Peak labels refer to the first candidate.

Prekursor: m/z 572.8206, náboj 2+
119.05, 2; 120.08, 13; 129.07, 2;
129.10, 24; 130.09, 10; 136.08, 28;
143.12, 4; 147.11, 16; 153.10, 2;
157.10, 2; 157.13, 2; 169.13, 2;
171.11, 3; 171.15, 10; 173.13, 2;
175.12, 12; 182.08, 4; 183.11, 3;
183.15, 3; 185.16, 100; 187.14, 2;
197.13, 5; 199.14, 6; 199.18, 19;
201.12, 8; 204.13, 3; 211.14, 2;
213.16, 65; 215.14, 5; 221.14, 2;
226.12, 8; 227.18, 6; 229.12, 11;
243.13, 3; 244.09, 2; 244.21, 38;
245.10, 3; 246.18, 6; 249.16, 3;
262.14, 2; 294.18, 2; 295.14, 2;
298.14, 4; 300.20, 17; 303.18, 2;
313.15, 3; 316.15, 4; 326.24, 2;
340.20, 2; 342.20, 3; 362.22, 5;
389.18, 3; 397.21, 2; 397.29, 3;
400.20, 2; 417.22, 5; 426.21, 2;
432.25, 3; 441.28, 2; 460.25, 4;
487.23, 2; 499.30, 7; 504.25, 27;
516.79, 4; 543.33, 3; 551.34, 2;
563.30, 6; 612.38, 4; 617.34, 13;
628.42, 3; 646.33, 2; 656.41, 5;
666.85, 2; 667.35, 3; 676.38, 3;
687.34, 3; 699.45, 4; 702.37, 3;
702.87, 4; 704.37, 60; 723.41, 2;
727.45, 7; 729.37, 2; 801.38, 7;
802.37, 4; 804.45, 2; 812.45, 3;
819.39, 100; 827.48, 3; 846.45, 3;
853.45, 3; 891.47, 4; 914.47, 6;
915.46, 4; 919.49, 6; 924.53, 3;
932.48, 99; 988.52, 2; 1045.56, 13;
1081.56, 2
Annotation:
175.12,y1 +R
303.18,y2 +Q
417.22,y3 +N
504.25,y4 +S
617.34,y5 +L
704.37,y6 +S
819.39,y7 +D
932.48,y8 +I
1045.56,y9 +L
213.16,b2 +VL
326.24,b3 +I
400.20,y3-NH3
487.23,y4-NH3
687.34,y6-NH3
801.38,y7-H2O
802.37,y7-NH3
914.47,y8-H2O
915.46,y8-NH3
185.16,a2
173.13,internal SL-CO
183.11,internal SL-H2O
199.18,internal LI-CO
201.12,internal SL
227.18,internal LI
229.12,internal ID
298.14,internal IDS-H2O
316.15,internal IDS
342.20,internal LID
Proposed sequence: VLIDSLSNQR [high]
Modified residues: none
Calculated monoisotopic mass: 1143.6248 Da
Error: +1.6 ppm
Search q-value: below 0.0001
Taxon: Entamoeba histolytica
Precursor neutral mass: 1143.627 Da
Order taken from the database: none

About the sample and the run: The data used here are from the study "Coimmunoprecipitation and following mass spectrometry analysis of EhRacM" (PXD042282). Derived from Entamoeba histolytica HM-1:IMSS. Sample conditions: strain: HM-1:IMSS; material: trophozoites; genotype: empty vector (pEhEx-HA mock); treatment: DSP crosslinking; medium: BIS medium; extract: anti-HA co-immunoprecipitation eluate. Digestion protease: trypsin. What were the spectra measured on? Orbitrap Fusion Lumos.